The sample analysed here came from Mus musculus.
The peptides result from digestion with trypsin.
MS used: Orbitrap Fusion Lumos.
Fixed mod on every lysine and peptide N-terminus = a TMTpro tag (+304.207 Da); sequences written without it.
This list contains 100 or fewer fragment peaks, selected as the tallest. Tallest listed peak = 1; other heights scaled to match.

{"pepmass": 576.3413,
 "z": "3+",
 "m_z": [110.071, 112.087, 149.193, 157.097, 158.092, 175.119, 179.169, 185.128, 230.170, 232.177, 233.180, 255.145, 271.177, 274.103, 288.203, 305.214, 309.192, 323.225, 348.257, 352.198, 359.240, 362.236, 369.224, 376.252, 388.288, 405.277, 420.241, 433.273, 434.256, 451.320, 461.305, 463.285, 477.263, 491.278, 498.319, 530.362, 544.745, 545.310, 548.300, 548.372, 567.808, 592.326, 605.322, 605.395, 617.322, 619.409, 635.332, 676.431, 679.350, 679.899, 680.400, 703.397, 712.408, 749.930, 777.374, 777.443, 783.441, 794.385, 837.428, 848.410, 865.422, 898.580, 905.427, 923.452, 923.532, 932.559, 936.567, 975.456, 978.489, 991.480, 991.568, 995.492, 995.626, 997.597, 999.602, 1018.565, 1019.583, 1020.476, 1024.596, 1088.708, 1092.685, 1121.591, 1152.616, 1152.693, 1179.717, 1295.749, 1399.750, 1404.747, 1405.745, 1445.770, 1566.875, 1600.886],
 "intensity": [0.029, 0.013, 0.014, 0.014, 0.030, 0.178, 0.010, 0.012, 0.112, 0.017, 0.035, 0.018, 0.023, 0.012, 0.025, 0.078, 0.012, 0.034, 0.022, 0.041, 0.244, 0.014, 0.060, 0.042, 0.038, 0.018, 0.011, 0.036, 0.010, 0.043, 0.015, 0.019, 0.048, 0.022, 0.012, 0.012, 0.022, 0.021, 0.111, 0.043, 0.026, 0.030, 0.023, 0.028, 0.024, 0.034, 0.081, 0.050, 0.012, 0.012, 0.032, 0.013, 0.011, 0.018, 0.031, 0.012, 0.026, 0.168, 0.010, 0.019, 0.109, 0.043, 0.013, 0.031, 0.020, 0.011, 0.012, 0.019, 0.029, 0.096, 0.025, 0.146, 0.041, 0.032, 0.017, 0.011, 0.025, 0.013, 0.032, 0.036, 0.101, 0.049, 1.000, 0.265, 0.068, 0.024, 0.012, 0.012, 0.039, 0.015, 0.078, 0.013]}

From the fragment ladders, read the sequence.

With a charge of 3+, the precursor at m/z 576.3413 amounts to 1726.002 Da as a neutral molecule.

y-ion ladder, read starting at the C-terminus, from H2O plus a proton (19.018):
y1 175.119: +156.101 = R
y3 369.224: +194.105 = maybe P + P
y5 898.580: +529.356 = tentatively K(+304.21) + P, order unknown
y6 995.626: +97.046 = P
y7 1092.685: +97.059 = P
y8 1179.717: +87.032 = S
End of the y ladder to MH+: 547.29 = tentatively D + Q, or E + N, or G + W, after taking off the terminal +304.21, order unknown

Take a proton (1.007) as the start and read the b series from the N-terminus:
b1 433.273: +432.266 = Q with the terminal +304.21
b2 548.300: +115.027 = D
b3 635.332: +87.032 = S

Combined: QDSPP[529.356 Da][194.105 Da]R. These steps give only the mass of each gap.

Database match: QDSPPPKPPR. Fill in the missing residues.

PK[+304.2071] weighs 529.355, for the gap of 529.356.
PP weighs 194.106, for the gap of 194.105.
Whole peptide: calculated 1726.002 Da, measured 1726.002.

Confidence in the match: secure, 99%
Explained peaks: 112.087 imm R-NH3; 158.092 y1-NH3; 175.119 y1; 255.145 y2-NH3; 305.214 tag ion; 352.198 y3-NH3; 369.224 y3; 405.277 a1; 433.273 b1; 498.319 y6²⁺; 548.300 b2; 617.322 b3-H2O; 635.332 b3; 679.899 b7²⁺; 898.580 y5; 995.626 y6; 1092.685 y7; 1179.717 y8